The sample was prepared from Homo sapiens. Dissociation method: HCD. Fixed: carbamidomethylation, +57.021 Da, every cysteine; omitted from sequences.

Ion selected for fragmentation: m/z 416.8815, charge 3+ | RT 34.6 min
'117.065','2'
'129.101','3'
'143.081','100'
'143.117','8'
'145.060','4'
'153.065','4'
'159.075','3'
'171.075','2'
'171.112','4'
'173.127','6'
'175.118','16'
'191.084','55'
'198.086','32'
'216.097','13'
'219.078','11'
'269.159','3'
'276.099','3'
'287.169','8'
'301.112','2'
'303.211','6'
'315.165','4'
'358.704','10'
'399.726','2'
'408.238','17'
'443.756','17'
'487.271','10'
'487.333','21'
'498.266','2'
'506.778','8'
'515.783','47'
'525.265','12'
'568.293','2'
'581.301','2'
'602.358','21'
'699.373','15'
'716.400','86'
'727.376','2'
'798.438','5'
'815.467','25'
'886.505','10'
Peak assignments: 175.118 y_1, 303.211 y_2, 487.333 y_4, 602.358 y_5, 716.400 y_6, 358.704 y_6^2+, 815.467 y_7, 408.238 y_7^2+, 886.505 y_8, 443.756 y_8^2+, 487.271 y_9^2+, 515.783 y_10^2+, 581.301 y_11^2+, 219.078 b_2, 276.099 b_3, 699.373 y_6-NH3, 798.438 y_7-NH3, 399.726 y_7-NH3^2+, 506.778 y_10-H2O^2+, 191.084 a_2, 117.065 internal GS-CO, 143.117 internal AV-CO, 145.060 internal GS, 159.075 internal SA, 171.112 internal AV, 198.086 internal GSA-H2O, 216.097 internal GSA, 301.112 internal NDA, 315.165 internal GSAV
Proposed peptides:
1) SMGSAVNDALKR (prob. 99%)
Molecular formula: C50H89N17O18S; Theoretical neutral mass: 1247.6292 Da; Precursor mass error: -5.2 ppm; Share of listed intensity explained: 76%; Taxon: Homo sapiens; Observed mass: 1247.623 Da; Residues whose order the peaks leave open: A9-L10